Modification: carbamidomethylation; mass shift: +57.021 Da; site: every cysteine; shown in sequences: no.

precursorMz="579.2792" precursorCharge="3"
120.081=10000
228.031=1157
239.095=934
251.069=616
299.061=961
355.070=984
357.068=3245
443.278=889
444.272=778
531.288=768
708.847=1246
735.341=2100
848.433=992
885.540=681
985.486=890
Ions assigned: y7+ (735.341), y8+ (848.433), y9+ (985.486), y14++ (708.847), imm. F (120.081)
Top candidate: DGFAAFAAHIMGQSGQK
Probability: 0.90
Modifications: none | Calculated mass: 1734.8148 Da | Precursor mass error: +0.6 ppm | Intensity explained: 58% | Bonds covered: 4 of 16 | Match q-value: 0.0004 | Species: Caulobacter vibrioides | Stretches of unproven order: D1-F3, A4-A8, M11-K17

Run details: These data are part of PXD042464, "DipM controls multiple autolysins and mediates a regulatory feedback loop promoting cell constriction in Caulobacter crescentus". The biological source of the sample is Caulobacter vibrioides. Conditions of this sample: strain: NA1000 derivative; material: cells; extract: anti-FLAG co-immunoprecipitation after formaldehyde crosslinking. enzyme=trypsin. These are HCD spectra acquired on Q Exactive Plus.